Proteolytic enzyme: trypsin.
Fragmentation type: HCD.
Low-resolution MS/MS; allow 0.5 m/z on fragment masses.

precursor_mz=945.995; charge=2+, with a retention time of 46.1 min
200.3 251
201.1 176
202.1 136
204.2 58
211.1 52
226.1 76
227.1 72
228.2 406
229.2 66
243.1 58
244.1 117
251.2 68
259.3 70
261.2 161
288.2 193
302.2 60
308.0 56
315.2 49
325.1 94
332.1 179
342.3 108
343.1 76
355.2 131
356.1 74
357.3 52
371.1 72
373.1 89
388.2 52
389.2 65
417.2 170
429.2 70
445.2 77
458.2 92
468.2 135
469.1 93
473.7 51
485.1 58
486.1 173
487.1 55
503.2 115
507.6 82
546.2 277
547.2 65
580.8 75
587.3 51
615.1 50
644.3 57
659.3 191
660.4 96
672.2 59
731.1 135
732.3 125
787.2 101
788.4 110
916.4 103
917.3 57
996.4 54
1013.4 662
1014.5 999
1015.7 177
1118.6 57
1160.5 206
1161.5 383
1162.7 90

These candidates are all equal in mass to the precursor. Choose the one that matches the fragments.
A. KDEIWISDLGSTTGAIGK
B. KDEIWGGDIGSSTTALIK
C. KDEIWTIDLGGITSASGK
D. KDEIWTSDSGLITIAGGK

Select D (KDEIWTSDSGLITIAGGK). Matched b and y ion counts: 8 for A, 7 for B, 9 for C and 12 for D.

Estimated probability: 99%
Fragment assignments:
1014.5 → y11-NH3
1013.4 → y11-H2O
546.2 → y6
659.3 → y7
332.1 → y4
1015.7 → y11-NH3 isotope
486.1 → b4
261.2 → y3
468.2 → b4-H2O
244.1 → b2
916.4 → y10
660.4 → y7 isotope
458.2 → a4
373.1 → b3
445.2 → y5
226.1 → b2-H2O
547.2 → y6 isotope
672.2 → b5
204.2 → y2
243.1 → y3-H2O
644.3 → a5
917.3 → y10 isotope
1118.6 → y12
487.1 → b4 isotope